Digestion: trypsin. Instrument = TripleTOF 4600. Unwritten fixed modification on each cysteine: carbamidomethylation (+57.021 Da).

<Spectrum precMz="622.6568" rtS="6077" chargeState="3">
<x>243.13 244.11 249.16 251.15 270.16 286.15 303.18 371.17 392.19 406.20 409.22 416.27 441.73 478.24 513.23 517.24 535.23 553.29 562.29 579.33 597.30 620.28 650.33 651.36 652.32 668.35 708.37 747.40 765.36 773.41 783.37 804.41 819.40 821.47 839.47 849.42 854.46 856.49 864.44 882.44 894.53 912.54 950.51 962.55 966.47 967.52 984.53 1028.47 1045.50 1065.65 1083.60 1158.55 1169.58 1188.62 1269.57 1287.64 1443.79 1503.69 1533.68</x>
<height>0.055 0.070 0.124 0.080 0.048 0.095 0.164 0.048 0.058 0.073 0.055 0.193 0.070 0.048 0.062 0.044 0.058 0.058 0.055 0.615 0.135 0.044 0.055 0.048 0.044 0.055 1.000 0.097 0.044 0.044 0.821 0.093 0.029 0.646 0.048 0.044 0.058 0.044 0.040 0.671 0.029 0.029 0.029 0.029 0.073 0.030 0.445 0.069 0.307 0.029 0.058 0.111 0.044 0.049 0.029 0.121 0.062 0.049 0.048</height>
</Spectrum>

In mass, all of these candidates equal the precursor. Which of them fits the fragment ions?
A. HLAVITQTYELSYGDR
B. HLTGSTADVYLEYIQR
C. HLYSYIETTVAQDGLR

HLTGSTADVYLEYIQR, labeled B. b and y ions with a match: 1 for A, 16 for B and 1 for C.

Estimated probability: 99%
Assigned peaks: 251.15 b(2); 286.15 y(2)-17; 303.18 y(2); 392.19 b(8)^2; 406.20 internal YLE; 409.22 b(4); 416.27 y(3); 478.24 b(5)-18; 562.29 y(4)-17; 579.33 y(4); 597.30 b(6); 650.33 b(7)-18; 668.35 b(7); 708.37 y(5); 765.36 b(8)-18; 783.37 b(8); 804.41 y(6)-17; 821.47 y(6); 864.44 b(9)-18; 882.44 b(9); 984.53 y(7); 1045.50 b(10); 1083.60 y(8); 1287.64 b(12)